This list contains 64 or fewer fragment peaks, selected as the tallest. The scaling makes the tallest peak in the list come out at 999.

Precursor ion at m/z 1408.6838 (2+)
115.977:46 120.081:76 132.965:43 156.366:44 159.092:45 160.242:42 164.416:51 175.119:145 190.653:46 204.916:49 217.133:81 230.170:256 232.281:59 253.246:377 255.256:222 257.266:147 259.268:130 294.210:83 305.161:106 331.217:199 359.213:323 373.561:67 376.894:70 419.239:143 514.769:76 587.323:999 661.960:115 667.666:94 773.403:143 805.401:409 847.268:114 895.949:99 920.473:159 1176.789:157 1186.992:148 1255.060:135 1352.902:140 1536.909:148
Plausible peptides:
1. (tmt)-EIDWFYEGGAAAIFPDAWEPFR, 90%
Modifications: a TMT 6/10/11-plex tag on the N-terminus; Formula: C133[13C]4H183N28[15N]O36; Monoisotopic mass: 2815.3485 Da; Intensity explained: 52%; Source protein: Proline iminopeptidase (KIW84_015630, A0A9D5H0P7); Position in protein: 216-237; Species: Pisum sativum; Residues the ladder does not order: I2-D3, Y6-D16, A17-E19, P20-F21
Annotated peaks: 175.119 y1, 419.239 y3, 805.401 y6, 359.213 b1, 587.323 b3, 773.403 b4, 920.473 b5, 305.161 y2-NH3, 331.217 a1, 120.081 immonium F, 159.092 immonium W, 230.170 cleaved tag

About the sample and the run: The sample was obtained from Lathyrus oleraceus subsp. oleraceus. Experimental condition: material: seed protein isolate. Peptides were produced with trypsin as the protease. Mass spectrometer: Q Exactive.